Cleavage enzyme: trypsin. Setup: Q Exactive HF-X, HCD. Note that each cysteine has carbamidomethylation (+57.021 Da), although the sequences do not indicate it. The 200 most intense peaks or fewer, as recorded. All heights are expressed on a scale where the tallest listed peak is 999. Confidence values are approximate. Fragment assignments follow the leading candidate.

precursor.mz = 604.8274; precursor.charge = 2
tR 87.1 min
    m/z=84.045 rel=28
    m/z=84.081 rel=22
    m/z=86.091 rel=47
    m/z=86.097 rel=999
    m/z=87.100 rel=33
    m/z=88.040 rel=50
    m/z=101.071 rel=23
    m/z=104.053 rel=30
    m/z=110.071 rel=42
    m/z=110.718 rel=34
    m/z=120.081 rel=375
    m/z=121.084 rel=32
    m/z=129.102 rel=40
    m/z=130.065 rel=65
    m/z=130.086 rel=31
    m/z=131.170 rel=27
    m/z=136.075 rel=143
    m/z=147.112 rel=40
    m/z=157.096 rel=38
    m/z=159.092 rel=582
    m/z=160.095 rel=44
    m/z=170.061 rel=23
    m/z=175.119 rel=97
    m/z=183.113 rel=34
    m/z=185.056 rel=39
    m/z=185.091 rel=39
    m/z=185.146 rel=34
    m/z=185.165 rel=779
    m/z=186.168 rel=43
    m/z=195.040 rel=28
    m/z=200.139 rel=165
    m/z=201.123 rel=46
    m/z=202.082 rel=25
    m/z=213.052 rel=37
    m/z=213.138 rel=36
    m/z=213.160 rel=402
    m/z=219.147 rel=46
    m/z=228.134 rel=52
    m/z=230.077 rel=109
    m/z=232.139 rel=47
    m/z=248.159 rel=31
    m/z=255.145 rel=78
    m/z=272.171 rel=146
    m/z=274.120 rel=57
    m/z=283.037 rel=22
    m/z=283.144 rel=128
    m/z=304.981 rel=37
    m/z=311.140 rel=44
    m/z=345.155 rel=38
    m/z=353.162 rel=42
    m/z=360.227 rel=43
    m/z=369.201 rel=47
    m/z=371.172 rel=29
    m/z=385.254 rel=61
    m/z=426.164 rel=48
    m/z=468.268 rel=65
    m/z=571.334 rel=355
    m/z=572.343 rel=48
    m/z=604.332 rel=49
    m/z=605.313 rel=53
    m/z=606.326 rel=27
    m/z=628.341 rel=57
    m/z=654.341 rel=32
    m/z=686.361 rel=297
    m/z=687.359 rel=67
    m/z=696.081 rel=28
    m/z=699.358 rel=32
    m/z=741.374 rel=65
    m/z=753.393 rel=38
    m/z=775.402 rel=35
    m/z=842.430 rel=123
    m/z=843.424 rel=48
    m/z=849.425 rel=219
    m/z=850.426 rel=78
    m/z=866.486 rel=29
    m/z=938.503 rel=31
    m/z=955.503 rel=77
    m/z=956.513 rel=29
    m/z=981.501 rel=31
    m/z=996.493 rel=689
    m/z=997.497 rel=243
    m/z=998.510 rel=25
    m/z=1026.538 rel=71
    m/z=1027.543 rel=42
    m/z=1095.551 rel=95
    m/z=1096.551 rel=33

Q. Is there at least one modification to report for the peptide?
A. No modification to report.

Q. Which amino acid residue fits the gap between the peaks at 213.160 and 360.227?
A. Observed difference: 147.067. Matching residue: phenylalanine (F). Residue mass: 147.068.

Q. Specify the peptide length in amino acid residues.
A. 9 amino acid residues.

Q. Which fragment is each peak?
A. y1 (175.119) | y2 (272.171) | y3 (385.254) | y4 (571.334) | y5 (686.361) | y6 (849.425) | y7 (996.493) | y8 (1095.551) | b2 (213.160) | b3 (360.227) | y2-NH3 (255.145) | a2 (185.165) | internal FY-CO (283.144) | internal FY (311.140) | internal FYD (426.164) | imm L/I (86.097) | imm D (88.040) | imm F (120.081) | imm Y (136.075) | imm W (159.092) | imm L/I M+1 (87.100) | imm F M+1 (121.084) | imm W M+1 (160.095) | a2 M+1 (186.168) | y4 M+1 (572.343) | y5 M+1 (687.359) | y6 M+1 (850.426) | y7 M+1 (997.497) | y7 M+2 (998.510) | y8 M+1 (1096.551)

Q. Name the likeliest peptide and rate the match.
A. IVFYDWLPR
How sure: 0.99
Likely also present: DNWPSWALTSWVHGR/3 at m/z 604.63, with b2 (230.077) | y2 (232.139) | y3 (369.201) | y4 (468.268) | y6 (741.374) | y7 (842.430) | y8 (955.503)